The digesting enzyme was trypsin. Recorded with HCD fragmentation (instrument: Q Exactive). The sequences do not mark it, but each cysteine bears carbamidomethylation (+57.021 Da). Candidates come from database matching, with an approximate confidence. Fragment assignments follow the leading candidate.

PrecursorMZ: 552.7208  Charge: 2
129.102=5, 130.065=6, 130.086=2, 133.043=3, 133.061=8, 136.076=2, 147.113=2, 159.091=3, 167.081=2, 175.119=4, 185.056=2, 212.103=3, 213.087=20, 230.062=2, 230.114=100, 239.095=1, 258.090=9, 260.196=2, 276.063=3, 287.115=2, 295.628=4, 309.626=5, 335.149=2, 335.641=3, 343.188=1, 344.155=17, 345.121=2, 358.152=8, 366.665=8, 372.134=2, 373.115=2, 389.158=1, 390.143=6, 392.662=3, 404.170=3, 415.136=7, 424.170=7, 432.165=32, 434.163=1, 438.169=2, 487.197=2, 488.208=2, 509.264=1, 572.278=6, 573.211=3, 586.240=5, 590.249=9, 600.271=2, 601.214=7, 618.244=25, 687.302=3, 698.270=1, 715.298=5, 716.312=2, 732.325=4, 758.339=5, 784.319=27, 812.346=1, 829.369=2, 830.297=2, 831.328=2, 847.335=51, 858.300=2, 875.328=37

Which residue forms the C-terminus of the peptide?
N = asparagine.

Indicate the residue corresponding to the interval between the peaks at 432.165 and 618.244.
With a residue mass of 186.079, tryptophan (W) matches the gap of 186.079.

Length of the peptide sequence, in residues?
The peptide is 8 residues long.

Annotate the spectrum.
- a1+, 133.04
- y1+, 133.06
- immonium W, 159.09
- y2-H2O+, 212.10
- y2-NH3+, 213.09
- y2+, 230.11
- internal-PC, 258.09
- b2+, 276.06
- b4++, 309.63
- internal-RW, 343.19
- b5++, 358.15
- y3-H2O+, 372.13
- y3-NH3+, 373.12
- y3+, 390.14
- a3+, 404.17
- b3-NH3+, 415.14
- b3+, 432.17
- b6++, 438.17
- y4+, 487.20
- a4+, 590.25
- internal-RWPC, 600.27
- b4-NH3+, 601.21
- b4+, 618.24
- a5+, 687.30
- b5-NH3+, 698.27
- b5+, 715.30
- y6-NH3+, 812.35
- y6+, 829.37
- a6+, 847.34
- b6-NH3+, 858.30
- b6+, 875.33

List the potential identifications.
{"CDRWPCPN": "firm, 99%"}

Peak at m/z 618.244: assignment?
That peak, m/z 618.244, is b4+: the first 4 residues (CDRW), charge 1+.